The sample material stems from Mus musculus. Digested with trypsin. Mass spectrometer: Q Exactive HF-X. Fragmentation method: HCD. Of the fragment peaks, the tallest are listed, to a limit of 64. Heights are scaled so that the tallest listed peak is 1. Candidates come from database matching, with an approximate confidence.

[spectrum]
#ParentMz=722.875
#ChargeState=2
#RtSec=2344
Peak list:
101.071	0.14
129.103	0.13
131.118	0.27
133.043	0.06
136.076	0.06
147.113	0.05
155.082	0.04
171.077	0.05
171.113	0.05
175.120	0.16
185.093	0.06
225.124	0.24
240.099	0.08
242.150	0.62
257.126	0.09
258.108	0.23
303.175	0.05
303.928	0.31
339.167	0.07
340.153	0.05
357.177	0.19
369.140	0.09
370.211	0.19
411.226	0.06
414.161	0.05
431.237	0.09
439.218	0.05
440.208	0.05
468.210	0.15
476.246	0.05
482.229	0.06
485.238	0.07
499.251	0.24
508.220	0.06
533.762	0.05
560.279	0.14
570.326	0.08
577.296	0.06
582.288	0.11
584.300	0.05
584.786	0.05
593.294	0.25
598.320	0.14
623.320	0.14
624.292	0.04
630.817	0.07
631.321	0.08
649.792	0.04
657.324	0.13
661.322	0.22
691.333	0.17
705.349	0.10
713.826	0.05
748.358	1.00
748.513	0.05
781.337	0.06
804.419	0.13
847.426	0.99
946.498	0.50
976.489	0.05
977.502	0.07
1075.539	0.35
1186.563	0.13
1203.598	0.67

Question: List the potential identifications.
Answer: LQQEVVSTEQQR
Confidence in the match: high
Runners-up: none close

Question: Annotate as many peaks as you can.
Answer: 101.071 [imm Q] | 175.120 [y1] | 225.124 [b2-NH3] | 240.099 [internal-QE-H2O] | 242.150 [b2] | 257.126 [internal-QQ] | 258.108 [internal-QE] | 303.175 [y2] | 339.167 [internal-QEV-H2O] | 357.177 [internal-QEV] | 370.211 [b3] | 431.237 [y3] | 482.229 [b4-NH3] | 485.238 [internal-QQEV] | 499.251 [b4] | 560.279 [y4] | 570.326 [a5] | 593.294 [y10-H2O^2+] | 598.320 [b5] | 657.324 [y11-H2O^2+] | 661.322 [y5] | 748.358 [y6] | 847.426 [y7] | 946.498 [y8] | 1075.539 [y9] | 1186.563 [y10-NH3] | 1203.598 [y10]

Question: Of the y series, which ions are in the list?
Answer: y1, y2, y3, y4, y5, y6, y7, y8, y9 and y10.

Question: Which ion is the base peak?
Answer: m/z 748.358 is y6: the last 6 residues (STEQQR), charge 1+.

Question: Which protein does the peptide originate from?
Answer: A-kinase anchor protein 9 (Akap9, Q70FJ1), residues 2319 to 2330.

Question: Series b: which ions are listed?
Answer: b2, b3, b4 and b5.